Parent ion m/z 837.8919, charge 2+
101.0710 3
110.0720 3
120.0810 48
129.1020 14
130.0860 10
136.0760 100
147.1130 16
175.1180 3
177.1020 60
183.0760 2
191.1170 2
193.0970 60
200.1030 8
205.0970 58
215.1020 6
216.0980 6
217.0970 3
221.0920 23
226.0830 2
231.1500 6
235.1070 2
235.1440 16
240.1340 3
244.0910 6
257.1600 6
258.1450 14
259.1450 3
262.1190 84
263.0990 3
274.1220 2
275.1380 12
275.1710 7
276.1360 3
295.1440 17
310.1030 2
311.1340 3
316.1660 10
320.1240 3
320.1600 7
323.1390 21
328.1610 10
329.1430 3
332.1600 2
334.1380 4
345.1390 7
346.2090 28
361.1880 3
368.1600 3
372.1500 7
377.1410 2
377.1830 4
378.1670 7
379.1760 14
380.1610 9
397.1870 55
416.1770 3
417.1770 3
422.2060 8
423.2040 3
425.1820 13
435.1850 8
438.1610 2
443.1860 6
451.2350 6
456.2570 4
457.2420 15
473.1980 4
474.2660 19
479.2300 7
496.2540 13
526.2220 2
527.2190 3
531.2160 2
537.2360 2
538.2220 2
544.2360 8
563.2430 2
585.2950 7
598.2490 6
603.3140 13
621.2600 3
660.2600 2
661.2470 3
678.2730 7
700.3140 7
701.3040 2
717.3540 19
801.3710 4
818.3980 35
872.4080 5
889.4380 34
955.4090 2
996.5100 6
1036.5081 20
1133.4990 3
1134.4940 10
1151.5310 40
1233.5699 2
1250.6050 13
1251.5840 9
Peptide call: GFGYVDFATNEQAQK - 0.99
Mods: none; Chemical formula: C75H107N19O25; Bonds covered: 13 of 14; Protein match: Nuclear localization sequence binding protein (NCU03092, Q7SCZ4); Protein positions: 222-236
Explained peaks: immonium Y 136.0760 | b3 262.1190 | internal GY-CO 193.0970 | a2 177.1020 | b2 205.0970 | a4 397.1870 | immonium F 120.0810 | y10 1151.5310 | y7 818.3980 | y8 889.4380 | y3 346.2090 | internal GY 221.0920 | y9 1036.5081 | y6 717.3540 | y4 474.2660 | y1 147.1130 | y4-NH3 457.2420 | y2-NH3 258.1450 | y1-H2O 129.1020 | y11 1250.6050 | b4 425.1820 | y5 603.3140 | internal QAQ 328.1610 | y1-NH3 130.0860 | internal QA 200.1030 | internal GYVD 435.1850 | internal TNE 345.1390 | internal NEQ 372.1500 | internal GYV 320.1600 | y2 275.1710 | y5-H2O 585.2950 | internal YVD 378.1670 | y2-H2O 257.1600 | internal NE 244.0910 | internal TN 216.0980 | internal VD 215.1020 | internal NEQA 443.1860 | y8-NH3 872.4080 | internal TNEQ 473.1980 | internal DFA 334.1380 | y7-NH3 801.3710 | y4-H2O 456.2570 | internal FGY 368.1600 | immonium Q 101.0710 | internal ATNE 416.1770 | internal EQA-H2O 311.1340 | internal EQA 329.1430 | y11-NH3 1233.5699 | internal NE-H2O 226.0830

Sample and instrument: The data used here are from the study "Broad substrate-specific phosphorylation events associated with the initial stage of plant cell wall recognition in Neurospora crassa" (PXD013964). Sampled organism(s): Neurospora crassa. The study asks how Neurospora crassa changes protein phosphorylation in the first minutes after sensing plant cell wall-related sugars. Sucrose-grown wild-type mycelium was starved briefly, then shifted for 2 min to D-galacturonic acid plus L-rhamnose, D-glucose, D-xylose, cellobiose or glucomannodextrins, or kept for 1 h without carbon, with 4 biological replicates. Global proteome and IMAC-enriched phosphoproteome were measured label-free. Conditions of this sample: strain: FGSC 2489; genotype: wild type; medium: Vogel's salts, pre-grown on 2% sucrose; treatment: glucomannodextrins; dose: 2 mM; time: 2 minute. The protein sample was treated with trypsin for digestion. The instrument was Q Exactive.